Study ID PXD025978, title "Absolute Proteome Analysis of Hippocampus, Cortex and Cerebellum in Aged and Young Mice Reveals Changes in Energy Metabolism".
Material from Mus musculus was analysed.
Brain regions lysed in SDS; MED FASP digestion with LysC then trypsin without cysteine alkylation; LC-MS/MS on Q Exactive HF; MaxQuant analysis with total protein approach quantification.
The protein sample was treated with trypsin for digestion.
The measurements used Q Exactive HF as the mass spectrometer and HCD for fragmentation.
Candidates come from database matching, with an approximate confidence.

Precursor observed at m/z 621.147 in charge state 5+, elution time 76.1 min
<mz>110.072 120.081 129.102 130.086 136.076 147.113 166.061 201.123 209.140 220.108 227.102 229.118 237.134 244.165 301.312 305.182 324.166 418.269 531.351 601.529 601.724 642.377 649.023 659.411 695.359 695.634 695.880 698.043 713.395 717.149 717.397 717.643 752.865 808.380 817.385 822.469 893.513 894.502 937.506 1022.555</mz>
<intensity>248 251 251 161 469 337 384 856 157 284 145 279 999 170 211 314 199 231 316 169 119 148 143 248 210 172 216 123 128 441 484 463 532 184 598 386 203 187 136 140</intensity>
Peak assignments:
147.11,y1
305.18,y3
418.27,y4
531.35,y5
659.41,y6
822.47,y7
893.51,y8
894.50,y23(3+)
237.13,b2
324.17,b3
129.10,y1-18
130.09,y1-17
201.12,y2-17
642.38,y6-17
209.14,a2
229.12,EV internal
110.07,imm H
120.08,imm F
136.08,imm Y
Likeliest peptide: VHSPYEVSIRQRFIGKPDVAYQLISAK
Posterior probability: 90%
Chemical formula: C142H225N39O39
Theoretical neutral mass: 3100.6822 Da
Organism: Mus musculus
Neutral mass: 3100.699 Da